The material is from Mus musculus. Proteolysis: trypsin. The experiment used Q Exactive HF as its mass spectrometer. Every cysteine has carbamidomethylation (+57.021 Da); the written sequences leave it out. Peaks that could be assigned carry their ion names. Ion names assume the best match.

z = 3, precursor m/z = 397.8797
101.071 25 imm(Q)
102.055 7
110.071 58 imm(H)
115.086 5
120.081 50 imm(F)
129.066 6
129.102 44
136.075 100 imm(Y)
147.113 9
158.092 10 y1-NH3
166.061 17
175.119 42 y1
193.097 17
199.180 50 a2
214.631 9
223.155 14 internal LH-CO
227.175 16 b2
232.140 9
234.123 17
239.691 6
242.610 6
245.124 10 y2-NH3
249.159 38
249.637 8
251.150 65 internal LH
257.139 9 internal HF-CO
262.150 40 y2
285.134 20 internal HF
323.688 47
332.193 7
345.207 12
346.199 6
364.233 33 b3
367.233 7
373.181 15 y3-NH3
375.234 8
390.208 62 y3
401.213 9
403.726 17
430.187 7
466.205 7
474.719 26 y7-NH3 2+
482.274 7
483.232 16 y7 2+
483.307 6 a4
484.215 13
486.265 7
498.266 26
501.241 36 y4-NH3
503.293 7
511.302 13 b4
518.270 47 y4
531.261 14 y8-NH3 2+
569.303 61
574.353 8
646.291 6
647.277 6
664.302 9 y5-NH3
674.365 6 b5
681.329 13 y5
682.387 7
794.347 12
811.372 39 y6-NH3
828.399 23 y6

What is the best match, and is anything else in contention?
1) LLHFYQQSR: 0.99

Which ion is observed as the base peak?
The m/z 136.075 peak is imm(Y), meaning the immonium ion of tyrosine.

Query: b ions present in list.
b2, b3, b4 and b5.

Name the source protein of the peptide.
RAS guanyl-releasing protein 2 (Rasgrp2, Q9QUG9), residues 56 to 64.

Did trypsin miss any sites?
No.